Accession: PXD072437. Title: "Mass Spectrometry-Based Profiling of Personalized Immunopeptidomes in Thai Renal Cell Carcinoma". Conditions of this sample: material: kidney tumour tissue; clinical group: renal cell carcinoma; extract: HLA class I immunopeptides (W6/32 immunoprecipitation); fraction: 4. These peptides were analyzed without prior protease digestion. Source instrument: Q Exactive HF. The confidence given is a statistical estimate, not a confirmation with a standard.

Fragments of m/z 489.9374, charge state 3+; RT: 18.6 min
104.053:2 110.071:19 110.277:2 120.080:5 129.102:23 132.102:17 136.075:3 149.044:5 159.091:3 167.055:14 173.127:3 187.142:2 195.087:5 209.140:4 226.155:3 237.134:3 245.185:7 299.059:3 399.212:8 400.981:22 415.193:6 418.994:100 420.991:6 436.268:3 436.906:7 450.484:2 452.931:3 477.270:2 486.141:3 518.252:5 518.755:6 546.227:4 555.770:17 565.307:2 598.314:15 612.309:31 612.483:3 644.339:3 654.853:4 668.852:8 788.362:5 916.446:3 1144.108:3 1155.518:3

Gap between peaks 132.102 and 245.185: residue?
It works out to 113.083, which fits leucine or isoleucine (L/I) (residue mass 113.084).

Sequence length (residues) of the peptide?
Residues: 12.

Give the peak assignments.
132.10 (y(1) +L); 245.19 (y(2) +I); 415.19 (b(3) +REE); 546.23 (b(4) +M); 788.36 (b(6) +LE); 916.45 (b(7) +K); 555.77 (b(9)(2+) +HG); 612.31 (b(10)(2+) +I); 668.85 (b(11)(2+) +I); 518.25 (b(8)-H2O(2+)); 518.76 (b(8)-NH3(2+)); 104.05 (immonium M); 110.07 (immonium H)

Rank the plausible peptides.
REEMLEKHGIIL - confident

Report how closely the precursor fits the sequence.
Against the calculated m/z of 489.9378, the error is -0.8 ppm.

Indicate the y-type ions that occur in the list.
y1 and y2.

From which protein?
Leucine-rich repeat flightless-interacting protein 1 (LRRFIP1, Q32MZ4), residues 244 to 255.